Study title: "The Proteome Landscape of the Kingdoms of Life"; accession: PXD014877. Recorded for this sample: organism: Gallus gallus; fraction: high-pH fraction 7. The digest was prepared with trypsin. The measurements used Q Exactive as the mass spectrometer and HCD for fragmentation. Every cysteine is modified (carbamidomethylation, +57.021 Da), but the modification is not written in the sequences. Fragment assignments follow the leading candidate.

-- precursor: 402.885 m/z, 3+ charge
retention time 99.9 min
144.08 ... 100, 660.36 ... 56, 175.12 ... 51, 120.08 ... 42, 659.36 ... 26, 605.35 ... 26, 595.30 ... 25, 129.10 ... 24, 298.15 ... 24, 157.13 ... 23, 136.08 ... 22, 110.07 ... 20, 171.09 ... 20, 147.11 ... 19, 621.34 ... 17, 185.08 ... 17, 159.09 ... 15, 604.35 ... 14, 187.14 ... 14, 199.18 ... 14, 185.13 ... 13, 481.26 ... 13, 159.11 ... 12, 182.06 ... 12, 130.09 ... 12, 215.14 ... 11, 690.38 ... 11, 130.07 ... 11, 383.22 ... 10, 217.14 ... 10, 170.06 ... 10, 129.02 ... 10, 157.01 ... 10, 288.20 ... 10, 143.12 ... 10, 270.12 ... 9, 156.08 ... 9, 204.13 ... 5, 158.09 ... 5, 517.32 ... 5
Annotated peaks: 175.12 is y1 +R, 383.22 is y3 +HA, 595.30 is y5 +PD, 298.15 is y5(2+), 158.09 is y1-17, 110.07 is imm H, 159.09 is imm W
Rank 1: QWLALPDHAR
Assignment confidence: low, 50%
Not ruled out: none close